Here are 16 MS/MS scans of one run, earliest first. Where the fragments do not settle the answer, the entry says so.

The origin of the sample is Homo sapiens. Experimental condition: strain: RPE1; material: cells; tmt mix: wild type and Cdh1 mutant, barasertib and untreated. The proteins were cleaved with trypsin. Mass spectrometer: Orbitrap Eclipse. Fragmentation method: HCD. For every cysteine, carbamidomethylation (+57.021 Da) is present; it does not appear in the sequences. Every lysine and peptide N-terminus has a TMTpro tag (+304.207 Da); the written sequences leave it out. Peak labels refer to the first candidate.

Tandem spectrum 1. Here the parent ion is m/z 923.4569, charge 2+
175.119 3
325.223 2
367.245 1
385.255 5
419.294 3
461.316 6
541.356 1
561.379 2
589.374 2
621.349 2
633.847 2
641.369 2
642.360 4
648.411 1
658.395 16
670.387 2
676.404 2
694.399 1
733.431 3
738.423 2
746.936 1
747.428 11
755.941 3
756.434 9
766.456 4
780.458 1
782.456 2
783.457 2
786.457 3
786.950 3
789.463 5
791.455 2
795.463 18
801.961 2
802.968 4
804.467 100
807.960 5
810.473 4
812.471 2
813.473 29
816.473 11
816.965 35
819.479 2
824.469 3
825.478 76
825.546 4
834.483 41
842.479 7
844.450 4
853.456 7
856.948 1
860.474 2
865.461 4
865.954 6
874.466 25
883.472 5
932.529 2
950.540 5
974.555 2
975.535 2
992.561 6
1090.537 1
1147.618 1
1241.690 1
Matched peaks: 175.12 = y1 +R, 385.26 = y3 +PI, 541.36 = y4 +R, 1090.54 = y9, 461.32 = b1 +R, 589.37 = b2 +Q, 367.25 = y3-H2O, 992.56 = y9-H3PO4, 658.40 = b3-H3PO4, 842.48 = b5-H3PO4, 561.38 = a2, 874.47 = precursor-H3PO4++
Sequence: RQS(ph)PSPS(ph)TRPIR, probability 45%; or RQS(ph)PSPST(ph)RPIR, probability 30%; or RQSPS(ph)PS(ph)TRPIR, probability 5%
Too few site-determining ions to place the modification firmly.

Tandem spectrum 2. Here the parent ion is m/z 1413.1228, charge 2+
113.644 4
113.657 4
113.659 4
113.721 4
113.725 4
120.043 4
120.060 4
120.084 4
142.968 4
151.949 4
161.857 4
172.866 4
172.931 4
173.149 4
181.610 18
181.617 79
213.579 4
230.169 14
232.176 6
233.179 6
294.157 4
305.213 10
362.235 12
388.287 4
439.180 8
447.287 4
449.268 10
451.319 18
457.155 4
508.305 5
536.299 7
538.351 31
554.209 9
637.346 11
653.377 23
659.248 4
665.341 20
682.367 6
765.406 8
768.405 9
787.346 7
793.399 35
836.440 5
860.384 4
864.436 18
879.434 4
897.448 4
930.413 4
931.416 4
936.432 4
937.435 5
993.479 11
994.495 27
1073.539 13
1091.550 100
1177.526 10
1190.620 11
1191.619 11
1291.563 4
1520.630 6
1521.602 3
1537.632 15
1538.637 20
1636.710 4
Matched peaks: 451.32 = y1 +K, 538.35 = y2 +S, 653.38 = y3 +D, 768.41 = y4 +D, 897.45 = y5 +E, 994.50 = y6 +P, 1091.55 = y7 +P, 1190.62 = y8 +V, 362.24 = b1 +G, 449.27 = b2 +S, 536.30 = b3 +S, 665.34 = b4 +E, 793.40 = b5 +Q, 864.44 = b6 +A, 993.48 = b7 +E, 879.43 = y5-H2O, 1073.54 = y7-H2O, 1177.53 = b9-H3PO4, 1291.56 = b10-H3PO4, 1537.63 = b12-H3PO4, 1636.71 = b13-H3PO4, 508.31 = a3, 637.35 = a4, 765.41 = a5, 836.44 = a6, 439.18 = int(PPED), 457.16 = int(PEDD), 554.21 = int(PPEDD), 305.21 = cleaved tag, 1191.62 = y8 13C, 1538.64 = b12-H3PO4 13C
Sequence: GSSEQAES(ph)DNMDVPPEDDSK, probability 99%

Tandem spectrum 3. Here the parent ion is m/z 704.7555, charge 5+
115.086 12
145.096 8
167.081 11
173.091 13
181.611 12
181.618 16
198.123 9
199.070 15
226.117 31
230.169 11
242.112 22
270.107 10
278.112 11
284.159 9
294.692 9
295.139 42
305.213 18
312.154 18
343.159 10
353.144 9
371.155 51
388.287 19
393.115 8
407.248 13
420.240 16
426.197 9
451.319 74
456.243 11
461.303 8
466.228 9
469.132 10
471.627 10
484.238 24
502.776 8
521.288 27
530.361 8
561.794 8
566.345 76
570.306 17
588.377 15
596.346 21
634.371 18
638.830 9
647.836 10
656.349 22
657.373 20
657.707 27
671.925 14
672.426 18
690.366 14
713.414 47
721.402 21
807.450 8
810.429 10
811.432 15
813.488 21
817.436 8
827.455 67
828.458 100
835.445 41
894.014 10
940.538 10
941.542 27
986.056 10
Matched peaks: 451.32 = y1 +K, 588.38 = y2 +H, 294.69 = y2++, 813.49 = y4 +PQ, 407.25 = y4++, 671.93 = y6++ +PK, 420.24 = b1 +D, 521.29 = b2 +T, 634.37 = b3 +L, 721.40 = b4 +S, 835.45 = b5 +N, 894.01 = y10-NH3++, 817.44 = b5-H2O, 807.45 = a5, 393.12 = int(PQS(ph)), 305.21 = cleaved tag, 672.43 = y6++ 13C
Sequence: DTLSNPQS(ph)PQPS(ph)PYNSPKPQHK, probability 35%; or DTLSNPQS(ph)PQPSPYNS(ph)PKPQHK, probability 25%; or DTLSNPQSPQPS(ph)PYNS(ph)PKPQHK, probability 15%; or DTLSNPQS(ph)PQPSPY(ph)NSPKPQHK, probability 5%
Too few site-determining ions to place the modification firmly.

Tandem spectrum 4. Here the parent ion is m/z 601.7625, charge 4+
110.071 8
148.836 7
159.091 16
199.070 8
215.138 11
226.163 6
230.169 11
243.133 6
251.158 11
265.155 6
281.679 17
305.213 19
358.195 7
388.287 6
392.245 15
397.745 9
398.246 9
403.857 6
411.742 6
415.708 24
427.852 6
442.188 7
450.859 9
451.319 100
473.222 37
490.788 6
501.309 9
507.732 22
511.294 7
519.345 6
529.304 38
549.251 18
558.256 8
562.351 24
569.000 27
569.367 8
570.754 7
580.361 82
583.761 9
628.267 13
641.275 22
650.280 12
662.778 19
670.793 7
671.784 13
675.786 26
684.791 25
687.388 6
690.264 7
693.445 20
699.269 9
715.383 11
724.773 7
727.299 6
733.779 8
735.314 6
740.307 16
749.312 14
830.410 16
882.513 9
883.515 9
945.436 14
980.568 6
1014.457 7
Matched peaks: 451.32 = y1 +K, 226.16 = y1++, 580.36 = y2 +E, 693.45 = y3 +L, 392.25 = b1 +S, 529.30 = b2 +H, 265.16 = b2++, 715.38 = b3 +W, 358.20 = b3++, 830.41 = b4 +D, 415.71 = b4++, 945.44 = b5 +D, 473.22 = b5++, 562.35 = y2-H2O, 281.68 = y2-H2O++, 511.29 = b2-H2O, 1014.46 = b6-H3PO4, 507.73 = b6-H3PO4++, 558.26 = b7-H3PO4++, 699.27 = b9-H3PO4++, 501.31 = a2, 687.39 = a3, 215.14 = int(EL-CO), 243.13 = int(EL), 110.07 = H immonium, 159.09 = W immonium, 305.21 = cleaved tag
Sequence: SHWDDS(ph)TS(ph)DSELEK, probability 75%; or SHWDDS(ph)TSDS(ph)ELEK, probability 10%
Too few site-determining ions to place the modification firmly.

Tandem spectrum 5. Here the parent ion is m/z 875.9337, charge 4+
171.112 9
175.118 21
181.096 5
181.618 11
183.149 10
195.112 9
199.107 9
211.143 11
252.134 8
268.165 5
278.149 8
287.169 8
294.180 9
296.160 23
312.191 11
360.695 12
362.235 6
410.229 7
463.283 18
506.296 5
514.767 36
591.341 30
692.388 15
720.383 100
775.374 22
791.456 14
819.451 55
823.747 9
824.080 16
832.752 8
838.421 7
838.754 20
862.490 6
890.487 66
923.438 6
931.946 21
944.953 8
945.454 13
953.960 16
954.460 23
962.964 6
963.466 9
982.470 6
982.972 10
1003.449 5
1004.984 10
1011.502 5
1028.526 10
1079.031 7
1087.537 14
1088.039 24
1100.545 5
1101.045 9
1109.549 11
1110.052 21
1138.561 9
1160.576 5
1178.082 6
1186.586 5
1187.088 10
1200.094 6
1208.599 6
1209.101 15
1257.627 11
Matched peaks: 175.12 = y1 +R, 775.37 = y7, 1028.53 = y9 +PR, 514.77 = y9++, 362.24 = b1 +G, 463.28 = b2 +T, 591.34 = b3 +Q, 720.38 = b4 +E, 819.45 = b5 +V, 890.49 = b6 +A, 1011.50 = y9-NH3, 953.96 = y18-H3PO4++, 1208.60 = y23-H3PO4++, 692.39 = a4, 791.46 = a5, 862.49 = a6, 171.11 = int(VA), 181.10 = int(PT-H2O), 183.15 = int(PL-CO), 195.11 = int(PP), 199.11 = int(PT), 211.14 = int(PL), 268.17 = int(VAP), 278.15 = int(PPT-H2O), 294.18 = int(TPL-H2O), 296.16 = int(PPT), 312.19 = int(TPL), 506.30 = int(PPTPL), 954.46 = y18-H3PO4++ 13C, 1209.10 = y23-H3PO4++ 13C
Sequence: GTQEVAPPTPLTPTSHTANTS(ph)PRPVSGMER, probability 70%; or GTQEVAPPTPLT(ph)PTSHTANTSPRPVSGMER, probability 5%
Too few site-determining ions to place the modification firmly.

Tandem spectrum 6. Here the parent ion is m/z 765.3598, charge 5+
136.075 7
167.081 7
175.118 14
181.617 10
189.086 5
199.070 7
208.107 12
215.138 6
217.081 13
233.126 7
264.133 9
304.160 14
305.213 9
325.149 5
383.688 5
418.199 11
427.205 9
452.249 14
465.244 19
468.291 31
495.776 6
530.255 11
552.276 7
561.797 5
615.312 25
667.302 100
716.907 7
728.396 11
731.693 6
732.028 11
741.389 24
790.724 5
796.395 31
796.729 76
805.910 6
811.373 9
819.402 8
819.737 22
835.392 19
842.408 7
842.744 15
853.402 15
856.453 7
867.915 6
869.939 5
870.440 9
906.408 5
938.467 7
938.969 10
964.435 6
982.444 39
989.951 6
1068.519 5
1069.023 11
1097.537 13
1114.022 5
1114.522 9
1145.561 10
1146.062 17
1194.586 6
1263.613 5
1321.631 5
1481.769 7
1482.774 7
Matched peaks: 175.12 = y1 +R, 304.16 = y2 +E, 530.26 = y4 +PE, 561.80 = y6++ +CK, 1481.77 = y9 +PYV, 741.39 = y9++, 805.91 = y10++ +E, 869.94 = y11++ +Q, 938.47 = y12++ +H, 1068.52 = y14++ +PY, 731.69 = y15+++ +G, 1145.56 = y16++ +P, 796.40 = y17+++ +P, 465.24 = b1 +C, 552.28 = b2 +S, 667.30 = b3 +D, 853.40 = b5 +VS, 982.44 = b6 +E, 835.39 = b5-H2O, 964.44 = b6-H2O, 189.09 = int(SE-CO), 199.07 = int(SE-H2O), 217.08 = int(SE), 136.08 = Y immonium, 305.21 = cleaved tag, 732.03 = y15+++ 13C, 796.73 = y17+++ 13C, 870.44 = y11++ 13C, 938.97 = y12++ 13C, 1069.02 = y14++ 13C, 1146.06 = y16++ 13C, 1482.77 = y9 13C
Sequence: CSDVSELSSS(ph)PPGPYHQEPYVCKPEER, probability 60%; or CSDVSELS(ph)SSPPGPYHQEPYVCKPEER, probability 20%; or CSDVSELSS(ph)SPPGPYHQEPYVCKPEER, probability 20%
Too few site-determining ions to place the modification firmly.

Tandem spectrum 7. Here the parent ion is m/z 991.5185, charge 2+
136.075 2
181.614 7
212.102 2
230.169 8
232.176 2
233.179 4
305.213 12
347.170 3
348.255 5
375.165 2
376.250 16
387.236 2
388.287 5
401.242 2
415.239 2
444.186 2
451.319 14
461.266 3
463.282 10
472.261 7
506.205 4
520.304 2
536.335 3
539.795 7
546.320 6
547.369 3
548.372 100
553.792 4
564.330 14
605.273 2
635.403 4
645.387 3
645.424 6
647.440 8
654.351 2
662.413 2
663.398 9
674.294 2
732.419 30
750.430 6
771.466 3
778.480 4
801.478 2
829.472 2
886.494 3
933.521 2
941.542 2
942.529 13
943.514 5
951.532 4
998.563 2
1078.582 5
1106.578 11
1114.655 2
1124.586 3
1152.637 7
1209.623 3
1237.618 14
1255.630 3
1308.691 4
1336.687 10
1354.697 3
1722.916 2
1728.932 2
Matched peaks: 451.32 = y1 +K, 548.37 = y2 +P, 647.44 = y3 +V, 778.48 = y4 +M, 941.54 = y5 +Y, 998.56 = y6 +G, 1152.64 = y8 +PG, 376.25 = b1 +A, 463.28 = b2 +S, 564.33 = b3 +T, 663.40 = b4 +V, 546.32 = b3-H2O, 645.39 = b4-H2O, 732.42 = b5-H3PO4, 829.47 = b6-H3PO4, 886.49 = b7-H3PO4, 943.51 = b8-H3PO4, 1106.58 = b9-H3PO4, 1237.62 = b10-H3PO4, 1336.69 = b11-H3PO4, 348.26 = a1, 536.34 = a3, 635.40 = a4, 942.53 = precursor-H3PO4++, 212.10 = int(PGG), 375.17 = int(PGGY), 506.21 = int(PGGYM), 605.27 = int(PGGYMV), 136.08 = Y immonium, 305.21 = cleaved tag
Sequence: ASTVS(ph)PGGYMVPK, probability 99%

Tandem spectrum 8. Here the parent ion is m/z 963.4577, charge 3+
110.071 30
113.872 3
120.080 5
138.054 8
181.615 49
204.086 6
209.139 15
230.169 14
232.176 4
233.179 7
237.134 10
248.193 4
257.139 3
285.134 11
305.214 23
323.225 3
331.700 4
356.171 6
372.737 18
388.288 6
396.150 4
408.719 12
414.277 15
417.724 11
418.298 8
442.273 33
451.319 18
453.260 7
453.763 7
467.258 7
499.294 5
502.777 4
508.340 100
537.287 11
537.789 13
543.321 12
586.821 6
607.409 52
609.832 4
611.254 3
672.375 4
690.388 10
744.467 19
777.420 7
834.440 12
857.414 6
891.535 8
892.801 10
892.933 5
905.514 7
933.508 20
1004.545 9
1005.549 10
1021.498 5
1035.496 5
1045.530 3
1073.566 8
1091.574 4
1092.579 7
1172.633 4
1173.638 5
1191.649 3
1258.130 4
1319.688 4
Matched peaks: 451.32 = y1 +K, 508.34 = y2 +G, 607.41 = y3 +V, 744.47 = y4 +H, 372.74 = y4++, 891.54 = y5 +F, 442.27 = b1 +H, 543.32 = b2 +T, 690.39 = b3 +F, 777.42 = b4 +S, 834.44 = b5 +G, 417.72 = b5++, 933.51 = b6 +V, 467.26 = b6++, 1004.55 = b7 +A, 502.78 = b7++, 672.38 = b3-H2O, 408.72 = b5-H2O++, 1073.57 = b8-H3PO4, 537.29 = b8-H3PO4++, 1172.63 = b9-H3PO4, 586.82 = b9-H3PO4++, 414.28 = a1, 905.51 = a6, 209.14 = int(HV-CO), 237.13 = int(HV), 257.14 = int(FH-CO), 285.13 = int(FH), 356.17 = int(AFH), 110.07 = H immonium, 120.08 = F immonium, 305.21 = cleaved tag, 537.79 = b8-H3PO4++ 13C, 1005.55 = b7 13C
Sequence: HTFSGVAS(ph)VES(ph)SSGEAFHVGK, probability 25%; or HTFSGVAS(ph)VESS(ph)SGEAFHVGK, probability 20%; or HTFSGVAS(ph)VESSS(ph)GEAFHVGK, probability 20%; or HTFSGVASVES(ph)S(ph)SGEAFHVGK, probability 15%
Too few site-determining ions to place the modification firmly.

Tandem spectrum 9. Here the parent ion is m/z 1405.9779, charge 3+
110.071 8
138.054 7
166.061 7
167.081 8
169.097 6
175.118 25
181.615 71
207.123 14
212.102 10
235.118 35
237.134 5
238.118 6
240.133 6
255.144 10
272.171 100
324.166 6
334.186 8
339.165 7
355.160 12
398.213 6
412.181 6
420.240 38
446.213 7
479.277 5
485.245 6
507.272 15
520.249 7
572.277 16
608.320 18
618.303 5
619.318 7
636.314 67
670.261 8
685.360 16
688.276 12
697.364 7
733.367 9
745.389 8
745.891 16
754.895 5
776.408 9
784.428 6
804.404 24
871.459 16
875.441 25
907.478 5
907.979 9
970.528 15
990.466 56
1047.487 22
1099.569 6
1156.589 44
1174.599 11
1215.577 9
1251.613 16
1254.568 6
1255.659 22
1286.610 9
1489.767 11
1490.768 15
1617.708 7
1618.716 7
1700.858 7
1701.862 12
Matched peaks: 175.12 = y1 +R, 272.17 = y2 +P, 1254.57 = y12, 420.24 = b1 +D, 507.27 = b2 +S, 636.31 = b3 +E, 733.37 = b4 +P, 804.40 = b5 +A, 875.44 = b6 +A, 990.47 = b7 +D, 1047.49 = b8 +G, 1215.58 = b10 +PA, 1286.61 = b11 +A, 1617.71 = b14 +SED, 255.14 = y2-NH3, 398.21 = y4-H3PO4, 485.25 = y5-H3PO4, 572.28 = y6-H3PO4, 685.36 = y7-H3PO4, 784.43 = y8-H3PO4, 871.46 = y9-H3PO4, 970.53 = y10-H3PO4, 1099.57 = y11-H3PO4, 1156.59 = y12-H3PO4, 1255.66 = y13-H3PO4, 1489.77 = y15-H3PO4, 745.39 = y15-H3PO4++, 1700.86 = y17-H3PO4, 907.48 = y18-H3PO4++, 618.30 = b3-H2O, 479.28 = a2, 608.32 = a3, 776.41 = a5, 169.10 = int(PA), 207.12 = int(PH-CO), 212.10 = int(PN), 235.12 = int(PH), 237.13 = int(HV), 240.13 = int(PAA), 334.19 = int(PHV), 355.16 = int(PAAD), 412.18 = int(PAADG), 446.21 = int(PNPH), 520.25 = int(PHVGE), 619.32 = int(PHVGEV), 110.07 = H immonium, 907.98 = y18-H3PO4++ 13C, 1490.77 = y15-H3PO4 13C, 1618.72 = b14 13C, 1701.86 = y17-H3PO4 13C
Sequence: DSEPAADGPAASEDPSATESDLPNPHVGEVSVLSSGS(ph)PR, probability 98%

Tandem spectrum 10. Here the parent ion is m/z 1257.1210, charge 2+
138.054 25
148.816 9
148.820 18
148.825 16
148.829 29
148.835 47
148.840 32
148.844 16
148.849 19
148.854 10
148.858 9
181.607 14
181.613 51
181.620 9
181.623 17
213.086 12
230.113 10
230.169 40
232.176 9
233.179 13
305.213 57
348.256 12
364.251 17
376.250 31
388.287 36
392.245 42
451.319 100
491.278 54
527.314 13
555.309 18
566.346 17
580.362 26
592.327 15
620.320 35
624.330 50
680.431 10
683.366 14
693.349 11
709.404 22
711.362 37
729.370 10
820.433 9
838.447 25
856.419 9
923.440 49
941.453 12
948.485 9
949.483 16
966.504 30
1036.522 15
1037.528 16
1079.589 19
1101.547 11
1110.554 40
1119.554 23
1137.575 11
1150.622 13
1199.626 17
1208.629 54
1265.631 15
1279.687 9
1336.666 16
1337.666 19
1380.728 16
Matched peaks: 451.32 = y1 +K, 580.36 = y2 +E, 709.40 = y3 +E, 838.45 = y4 +E, 966.50 = y5 +Q, 1079.59 = y6 +I, 1150.62 = y7 +A, 392.25 = b1 +S, 555.31 = b2 +Y, 820.43 = y4-H2O, 948.49 = y5-H2O, 949.48 = y5-NH3, 624.33 = b3-H3PO4, 711.36 = b4-H3PO4, 923.44 = b6-H3PO4, 1036.52 = b7-H3PO4, 1137.58 = b8-H3PO4, 1265.63 = b9-H3PO4, 1336.67 = b10-H3PO4, 364.25 = a1, 527.31 = a2, 305.21 = cleaved tag, 1037.53 = b7-H3PO4 13C, 1337.67 = b10-H3PO4 13C
Sequence: SYS(ph)SPDITQAIQEEEK, probability 40%; or SYSS(ph)PDITQAIQEEEK, probability 40%; or SYSSPDIT(ph)QAIQEEEK, probability 20%
Too few site-determining ions to place the modification firmly.

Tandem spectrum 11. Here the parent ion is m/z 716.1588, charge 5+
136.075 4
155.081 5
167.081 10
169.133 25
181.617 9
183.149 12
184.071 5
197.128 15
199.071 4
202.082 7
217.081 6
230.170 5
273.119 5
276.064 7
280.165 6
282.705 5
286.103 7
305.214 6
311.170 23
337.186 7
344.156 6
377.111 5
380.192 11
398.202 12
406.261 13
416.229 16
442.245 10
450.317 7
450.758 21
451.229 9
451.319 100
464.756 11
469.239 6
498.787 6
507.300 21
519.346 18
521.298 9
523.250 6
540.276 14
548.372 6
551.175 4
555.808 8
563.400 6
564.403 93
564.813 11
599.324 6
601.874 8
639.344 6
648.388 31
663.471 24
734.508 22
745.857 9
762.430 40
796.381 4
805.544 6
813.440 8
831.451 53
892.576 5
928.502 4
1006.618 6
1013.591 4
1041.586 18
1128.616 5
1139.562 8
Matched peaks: 451.32 = y1 +K, 564.40 = y2 +L, 282.71 = y2++, 663.47 = y3 +V, 734.51 = y4 +A, 805.54 = y5 +A, 892.58 = y6 +S, 1006.62 = y7 +N, 601.87 = y9++ +PV, 406.26 = b1 +T, 519.35 = b2 +L, 648.39 = b3 +E, 762.43 = b4 +N, 1139.56 = b7 +S(ph)PI, 831.45 = b5-H3PO4, 928.50 = b6-H3PO4, 1041.59 = b7-H3PO4, 1128.62 = b8-H3PO4, 155.08 = int(GP), 169.13 = int(PV-CO), 184.07 = int(NS-H2O), 197.13 = int(PV), 199.07 = int(DT-H2O), 202.08 = int(NS), 217.08 = int(DT), 273.12 = int(NSA), 276.06 = int(CD), 311.17 = int(PVN), 344.16 = int(NSAA), 377.11 = int(CDT), 398.20 = int(PVNS), 469.24 = int(PVNSA), 540.28 = int(PVNSAA), 305.21 = cleaved tag
Sequence: TLENS(ph)PISSCDTSDTEGPVPVNSAAVLK, probability 99%

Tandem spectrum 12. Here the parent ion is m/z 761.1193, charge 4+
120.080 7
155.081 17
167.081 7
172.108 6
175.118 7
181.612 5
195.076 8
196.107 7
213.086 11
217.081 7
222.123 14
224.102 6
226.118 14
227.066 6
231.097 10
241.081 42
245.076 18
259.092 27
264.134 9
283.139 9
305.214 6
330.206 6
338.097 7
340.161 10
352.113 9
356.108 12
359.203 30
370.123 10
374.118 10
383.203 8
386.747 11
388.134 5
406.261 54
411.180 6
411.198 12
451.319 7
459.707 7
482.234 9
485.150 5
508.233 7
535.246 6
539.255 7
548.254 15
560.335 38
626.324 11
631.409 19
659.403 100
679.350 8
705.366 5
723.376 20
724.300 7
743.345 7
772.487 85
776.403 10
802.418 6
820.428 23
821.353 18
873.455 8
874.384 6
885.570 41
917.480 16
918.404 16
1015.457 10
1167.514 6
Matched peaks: 175.12 = y1 +R, 359.20 = y3 +PS, 724.30 = y6 +PTS(ph), 821.35 = y7 +P, 411.18 = y7++, 918.40 = y8 +P, 459.71 = y8++, 1015.46 = y9 +P, 508.23 = y9++, 406.26 = b1 +T, 560.34 = b3 +PG, 659.40 = b4 +V, 772.49 = b5 +L, 885.57 = b6 +L, 626.32 = y6-H3PO4, 723.38 = y7-H3PO4, 820.43 = y8-H3PO4, 917.48 = y9-H3PO4, 631.41 = a4, 155.08 = int(PG), 226.12 = int(PGA), 283.14 = int(PGAG), 340.16 = int(PGAGG), 411.20 = int(PGAGGA), 120.08 = F immonium, 305.21 = cleaved tag
Sequence: TPGVLLPGAGGAAGFGMTS(ph)PPPPTS(ph)PSR, probability 70%; or TPGVLLPGAGGAAGFGMT(ph)SPPPPTS(ph)PSR, probability 10%; or TPGVLLPGAGGAAGFGMTS(ph)PPPPT(ph)SPSR, probability 10%
Too few site-determining ions to place the modification firmly.

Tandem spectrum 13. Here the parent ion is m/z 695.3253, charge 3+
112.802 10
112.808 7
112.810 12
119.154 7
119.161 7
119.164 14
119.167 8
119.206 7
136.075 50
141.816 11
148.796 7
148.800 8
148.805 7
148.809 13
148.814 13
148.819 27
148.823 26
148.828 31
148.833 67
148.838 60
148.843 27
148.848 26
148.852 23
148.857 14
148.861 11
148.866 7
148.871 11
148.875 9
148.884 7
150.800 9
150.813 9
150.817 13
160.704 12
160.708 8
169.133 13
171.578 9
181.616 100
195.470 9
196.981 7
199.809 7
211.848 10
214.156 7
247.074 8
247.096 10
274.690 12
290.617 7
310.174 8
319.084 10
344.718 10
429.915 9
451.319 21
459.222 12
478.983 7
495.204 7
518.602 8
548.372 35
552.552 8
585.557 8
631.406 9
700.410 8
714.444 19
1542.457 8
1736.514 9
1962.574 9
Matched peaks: 451.32 = y1 +K, 548.37 = y2 +P, 274.69 = y2++
Sequence: GLGGS(ph)DGEPASGS(ph)PK, probability 25%; or GLGGSDGEPAS(ph)GS(ph)PK, probability 20%; or GLGGS(ph)DGEPAS(ph)GSPK, probability 15%
Too few site-determining ions to place the modification firmly.

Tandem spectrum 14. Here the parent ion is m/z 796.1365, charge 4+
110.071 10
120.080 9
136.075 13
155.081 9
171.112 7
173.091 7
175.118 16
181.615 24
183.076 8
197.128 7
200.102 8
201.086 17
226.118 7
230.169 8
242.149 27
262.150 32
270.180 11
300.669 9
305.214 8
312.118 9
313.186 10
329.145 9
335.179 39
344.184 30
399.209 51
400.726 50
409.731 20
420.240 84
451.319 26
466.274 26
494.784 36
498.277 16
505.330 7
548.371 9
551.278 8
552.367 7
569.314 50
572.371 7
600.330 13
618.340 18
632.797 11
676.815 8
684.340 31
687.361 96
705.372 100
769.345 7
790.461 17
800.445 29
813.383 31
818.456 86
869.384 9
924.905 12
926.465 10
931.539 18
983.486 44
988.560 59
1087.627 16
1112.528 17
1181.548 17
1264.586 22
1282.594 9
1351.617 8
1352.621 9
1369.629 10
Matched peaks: 175.12 = y1 +R, 262.15 = y2 +S, 399.21 = y3 +H, 498.28 = y4 +V, 569.31 = y5 +A, 684.34 = y6 +D, 813.38 = y7 +E, 926.47 = y8 +L, 983.49 = y9 +G, 1112.53 = y10 +E, 1282.59 = y24++, 420.24 = b1 +D, 618.34 = b3 +PT, 705.37 = b4 +S, 818.46 = b5 +L, 931.54 = b6 +L, 988.56 = b7 +G, 1087.63 = b8 +V, 1181.55 = y11-H3PO4, 1369.63 = y13-H3PO4, 600.33 = b3-H2O, 687.36 = b4-H2O, 800.45 = b5-H2O, 790.46 = a5, 171.11 = int(LG), 173.09 = int(AE-CO), 183.08 = int(AE-H2O), 200.10 = int(QA), 201.09 = int(AE), 242.15 = int(LQ), 270.18 = int(LGV), 313.19 = int(LQA), 329.15 = int(QAE), 110.07 = H immonium, 305.21 = cleaved tag
Sequence: DPTSLLGVLQAEADSTS(ph)EGLEDAVHSR, probability 85%; or DPTSLLGVLQAEADS(ph)TSEGLEDAVHSR, probability 10%; or DPTSLLGVLQAEADST(ph)SEGLEDAVHSR, probability 5%
Too few site-determining ions to place the modification firmly.

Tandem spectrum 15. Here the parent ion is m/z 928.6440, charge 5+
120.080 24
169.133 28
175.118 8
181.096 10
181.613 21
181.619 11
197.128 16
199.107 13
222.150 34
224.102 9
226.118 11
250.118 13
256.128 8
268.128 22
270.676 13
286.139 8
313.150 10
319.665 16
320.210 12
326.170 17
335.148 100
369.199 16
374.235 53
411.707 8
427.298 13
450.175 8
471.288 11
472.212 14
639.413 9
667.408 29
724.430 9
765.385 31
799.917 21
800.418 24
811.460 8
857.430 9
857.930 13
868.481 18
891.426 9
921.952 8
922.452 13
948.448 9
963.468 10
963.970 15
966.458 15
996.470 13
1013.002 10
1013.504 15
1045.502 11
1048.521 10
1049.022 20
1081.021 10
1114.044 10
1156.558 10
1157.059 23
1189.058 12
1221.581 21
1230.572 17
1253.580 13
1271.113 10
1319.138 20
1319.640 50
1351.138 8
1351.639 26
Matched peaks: 175.12 = y1 +R, 335.15 = y2 +C, 450.18 = y3 +D, 1230.57 = y10, 799.92 = y13++ +VLR, 857.43 = y14++ +D, 921.95 = y15++ +E, 1351.14 = y23++, 472.21 = b1 +S(ph), 765.39 = b4 +PPV, 966.46 = b7 +GSG, 1221.58 = b10 +PAS, 1319.14 = y23-CH4SO++, 471.29 = b2-H3PO4, 667.41 = b4-H3PO4, 724.43 = b5-H3PO4, 811.46 = b6-H3PO4, 891.43 = b6-H2O, 868.48 = b7-H3PO4, 948.45 = b7-H2O, 1045.50 = b8-H2O, 226.12 = int(GPA), 256.13 = int(PAS), 268.13 = int(GVE-H2O), 286.14 = int(GVE), 313.15 = int(SGPA), 326.17 = int(VEP), 120.08 = F immonium, 800.42 = y13++ 13C, 857.93 = y14++ 13C, 922.45 = y15++ 13C, 1319.64 = y23-CH4SO++ 13C
Sequence: S(ph)PPVGSGPASGVEPTSFPVESEAVM(ox)EDVLRPLEQALEDCR, probability 90%

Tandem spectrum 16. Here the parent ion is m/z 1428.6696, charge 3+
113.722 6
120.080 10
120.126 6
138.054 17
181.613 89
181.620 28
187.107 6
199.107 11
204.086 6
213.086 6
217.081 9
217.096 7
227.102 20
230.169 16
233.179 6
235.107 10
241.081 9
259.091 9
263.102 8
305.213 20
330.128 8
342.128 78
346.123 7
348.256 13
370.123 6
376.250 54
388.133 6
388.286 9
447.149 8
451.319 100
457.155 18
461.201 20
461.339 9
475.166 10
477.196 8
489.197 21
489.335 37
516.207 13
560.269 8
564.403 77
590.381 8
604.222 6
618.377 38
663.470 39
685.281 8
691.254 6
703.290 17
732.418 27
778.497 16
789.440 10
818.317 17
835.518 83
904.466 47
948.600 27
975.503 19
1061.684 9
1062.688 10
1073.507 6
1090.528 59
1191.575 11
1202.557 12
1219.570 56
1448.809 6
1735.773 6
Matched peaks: 451.32 = y1 +K, 564.40 = y2 +L, 663.47 = y3 +V, 778.50 = y4 +D, 835.52 = y5 +G, 948.60 = y6 +L, 1061.68 = y7 +L, 1448.81 = y10 +EEE, 376.25 = b1 +A, 489.34 = b2 +L, 618.38 = b3 +E, 732.42 = b4 +N, 789.44 = b5 +G, 904.47 = b6 +D, 975.50 = b7 +A, 1090.53 = b8 +D, 1219.57 = b9 +E, 1073.51 = b8-NH3, 348.26 = a1, 461.34 = a2, 590.38 = a3, 1191.58 = a9, 199.11 = int(EP-CO), 213.09 = int(DP), 217.10 = int(SF-H2O), 227.10 = int(EP), 235.11 = int(SF), 241.08 = int(EE-H2O), 259.09 = int(EE), 263.10 = int(DF), 330.13 = int(VDD), 342.13 = int(DEP), 370.12 = int(EEE-H2O), 388.13 = int(EEE), 457.16 = int(DPED), 461.20 = int(EPSF), 477.20 = int(DFVD), 489.20 = int(PEDF), 703.29 = int(PEDFVD), 120.08 = F immonium, 305.21 = cleaved tag, 1062.69 = y7 13C
Sequence: ALENGDADEPSFSDPEDFVDDVS(ph)EEELLGDVLK, probability 35%; or ALENGDADEPS(ph)FSDPEDFVDDVSEEELLGDVLK, probability 35%; or ALENGDADEPSFS(ph)DPEDFVDDVSEEELLGDVLK, probability 25%
Too few site-determining ions to place the modification firmly.